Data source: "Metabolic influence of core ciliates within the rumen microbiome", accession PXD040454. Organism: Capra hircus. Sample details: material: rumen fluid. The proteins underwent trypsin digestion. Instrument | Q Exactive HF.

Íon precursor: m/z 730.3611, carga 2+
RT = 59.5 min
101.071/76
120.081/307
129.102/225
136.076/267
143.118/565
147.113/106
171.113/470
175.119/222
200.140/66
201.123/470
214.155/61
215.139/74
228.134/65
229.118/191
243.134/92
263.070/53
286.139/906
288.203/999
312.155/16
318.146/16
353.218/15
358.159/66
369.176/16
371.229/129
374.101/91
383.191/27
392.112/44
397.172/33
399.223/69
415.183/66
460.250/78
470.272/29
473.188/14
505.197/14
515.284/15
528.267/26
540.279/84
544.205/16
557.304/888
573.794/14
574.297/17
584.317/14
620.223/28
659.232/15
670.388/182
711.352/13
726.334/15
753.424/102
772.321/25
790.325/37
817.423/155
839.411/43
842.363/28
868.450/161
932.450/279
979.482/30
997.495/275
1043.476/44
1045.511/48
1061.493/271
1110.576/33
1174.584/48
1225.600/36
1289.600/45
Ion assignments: [(175.119, "y1"), (288.203, "y2"), (460.250, "y4"), (557.304, "y5"), (670.388, "y6"), (817.423, "y7"), (932.450, "y8"), (1061.493, "y9"), (1174.584, "y10"), (1289.600, "y11"), (171.113, "b2"), (286.139, "b3"), (399.223, "b4"), (528.267, "b5"), (790.325, "b7"), (540.279, "y5-NH3"), (753.424, "y7-CH4SO"), (868.450, "y8-CH4SO"), (997.495, "y9-CH4SO"), (1043.476, "y9-H2O"), (1110.576, "y10-CH4SO"), (1225.600, "y11-CH4SO"), (726.334, "b7-CH4SO"), (772.321, "b7-H2O"), (839.411, "b8-CH4SO"), (143.118, "a2"), (371.229, "a4"), (201.123, "LD-CO internal"), (215.139, "IE-CO internal"), (229.118, "LD internal"), (243.134, "IE internal"), (263.070, "DM[+15.9949] internal"), (358.159, "DIE internal"), (374.101, "EDM[+15.9949]-H2O internal"), (383.191, "LPGD internal"), (392.112, "EDM[+15.9949] internal"), (473.188, "DIED internal"), (505.197, "IEDM[+15.9949] internal")]
Best match: GLDIEDM[+15.9949]LPGDLR [99%]
Modified residues: oxidation on M7
Elemental formula: C61H102N16O23S
Calculated monoisotopic mass: 1458.7024 Da
Mass error: +3.6 ppm
Matched intensity: 82%
Bonds covered: 10 of 12
Taxon: Capra hircus
Neutral mass: 1458.708 Da